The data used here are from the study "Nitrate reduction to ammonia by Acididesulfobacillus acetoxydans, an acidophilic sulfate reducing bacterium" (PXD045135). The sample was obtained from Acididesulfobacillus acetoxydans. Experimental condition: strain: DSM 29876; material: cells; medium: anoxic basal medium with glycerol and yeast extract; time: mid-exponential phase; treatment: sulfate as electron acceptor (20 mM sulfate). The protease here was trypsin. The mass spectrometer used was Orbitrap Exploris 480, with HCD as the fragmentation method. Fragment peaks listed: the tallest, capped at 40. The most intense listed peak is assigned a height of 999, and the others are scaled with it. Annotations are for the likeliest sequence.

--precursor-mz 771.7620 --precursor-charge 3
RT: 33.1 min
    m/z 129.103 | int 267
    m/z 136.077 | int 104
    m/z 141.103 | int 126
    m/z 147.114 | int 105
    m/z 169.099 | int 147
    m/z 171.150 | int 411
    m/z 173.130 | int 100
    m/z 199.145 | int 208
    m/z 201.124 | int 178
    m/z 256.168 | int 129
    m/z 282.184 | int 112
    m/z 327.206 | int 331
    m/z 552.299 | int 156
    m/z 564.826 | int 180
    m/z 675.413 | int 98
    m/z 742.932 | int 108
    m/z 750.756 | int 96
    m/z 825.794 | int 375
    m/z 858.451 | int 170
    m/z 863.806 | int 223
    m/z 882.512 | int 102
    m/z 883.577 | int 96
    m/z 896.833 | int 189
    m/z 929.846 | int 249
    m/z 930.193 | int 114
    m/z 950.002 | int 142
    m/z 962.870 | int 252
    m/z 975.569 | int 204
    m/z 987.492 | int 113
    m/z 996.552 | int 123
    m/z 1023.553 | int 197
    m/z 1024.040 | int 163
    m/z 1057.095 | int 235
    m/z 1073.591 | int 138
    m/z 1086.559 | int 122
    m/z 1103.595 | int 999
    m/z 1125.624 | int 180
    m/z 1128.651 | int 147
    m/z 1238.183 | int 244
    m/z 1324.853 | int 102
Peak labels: y1 +K = 147.114; y8 = 858.451; y9 +E = 987.492; y10 +V = 1086.559; y18^2 = 1023.553; b2 +AP = 169.099; y1-18 = 129.103; a2 = 141.103
Candidate peptides:
* APVFSFSKLHLVEPSLGPEMK | 90%
Elemental formula: C108H169N25O29S; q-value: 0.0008; Source protein: Carbamoyl phosphate synthase large chain (carB, A0A8S0XCU6); Position in protein: 884-904; Stretches of unproven order: A1-P2, F4-L11, P14-M20